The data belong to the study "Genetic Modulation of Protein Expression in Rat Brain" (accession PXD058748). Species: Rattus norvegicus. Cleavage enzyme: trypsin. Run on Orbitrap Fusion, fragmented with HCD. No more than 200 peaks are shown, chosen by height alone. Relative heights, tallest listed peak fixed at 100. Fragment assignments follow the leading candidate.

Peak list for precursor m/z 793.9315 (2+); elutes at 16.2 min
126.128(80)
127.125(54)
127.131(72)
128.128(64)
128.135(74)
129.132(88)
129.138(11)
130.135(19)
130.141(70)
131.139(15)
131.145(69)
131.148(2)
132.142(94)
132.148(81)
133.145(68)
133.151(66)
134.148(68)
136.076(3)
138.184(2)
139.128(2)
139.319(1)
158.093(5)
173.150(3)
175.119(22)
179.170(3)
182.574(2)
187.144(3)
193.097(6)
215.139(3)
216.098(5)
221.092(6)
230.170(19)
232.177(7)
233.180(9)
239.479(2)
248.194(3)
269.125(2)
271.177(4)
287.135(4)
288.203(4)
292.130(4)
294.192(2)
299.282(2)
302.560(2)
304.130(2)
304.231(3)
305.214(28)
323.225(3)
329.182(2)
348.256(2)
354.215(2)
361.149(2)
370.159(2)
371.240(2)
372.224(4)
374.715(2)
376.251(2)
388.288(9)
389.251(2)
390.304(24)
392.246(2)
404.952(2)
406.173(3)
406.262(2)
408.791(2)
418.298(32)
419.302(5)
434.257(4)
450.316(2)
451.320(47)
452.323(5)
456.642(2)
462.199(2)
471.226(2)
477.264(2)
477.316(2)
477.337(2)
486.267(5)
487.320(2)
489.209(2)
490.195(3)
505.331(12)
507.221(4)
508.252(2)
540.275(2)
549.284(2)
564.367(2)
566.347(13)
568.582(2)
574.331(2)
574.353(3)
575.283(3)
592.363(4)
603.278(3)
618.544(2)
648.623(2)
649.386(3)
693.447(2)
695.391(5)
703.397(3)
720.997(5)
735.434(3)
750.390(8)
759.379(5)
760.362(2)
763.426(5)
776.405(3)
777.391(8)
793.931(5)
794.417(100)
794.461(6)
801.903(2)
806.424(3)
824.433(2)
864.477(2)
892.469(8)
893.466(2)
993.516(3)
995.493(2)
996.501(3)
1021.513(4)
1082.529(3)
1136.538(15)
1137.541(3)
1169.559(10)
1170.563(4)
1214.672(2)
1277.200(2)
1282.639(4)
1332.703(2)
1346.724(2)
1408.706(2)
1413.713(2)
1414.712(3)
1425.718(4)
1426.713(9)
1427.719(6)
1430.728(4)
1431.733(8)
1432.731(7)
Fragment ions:
y1 451.320
y2 566.347
y3 695.391
y4 824.433
y6 995.493
y7 1082.529
y8 1169.559
b1 418.298
b2 505.331
b3 592.363
b4 649.386
b5 763.426
b6 892.469
b7 1021.513
b8 1136.538
y4-H2O 806.424
b2-H2O 487.320
b3-H2O 574.353
a1 390.304
a2 477.337
a3 564.367
a5 735.434
a6 864.477
a7 993.516
prec 2+ 793.931
tag ion 305.214
reporter 126.128
reporter 127.125
reporter 127.131
reporter 128.128
reporter 128.135
reporter 129.132
reporter 129.138
reporter 130.135
reporter 130.141
reporter 131.139
reporter 131.145
reporter 131.148
reporter 132.142
reporter 132.148
reporter 133.145
reporter 133.151
reporter 134.148
b1 iso1 419.302
y1 iso1 452.323
b6 iso1 893.466
b8 iso1 1137.541
y8 iso1 1170.563
First choice: (+304.21)-LSSGNEEDK(+304.21), 99%
Calculated mass: 1585.8445 Da | Error: +2.5 ppm | Matched intensity: 74% | Protein match: Cysteine and histidine-rich domain-containing protein 1 (Chordc1, D4A4T9) | Organism: Rattus norvegicus | Measured neutral mass: 1585.848 Da | Order not fixed by the main ion series: none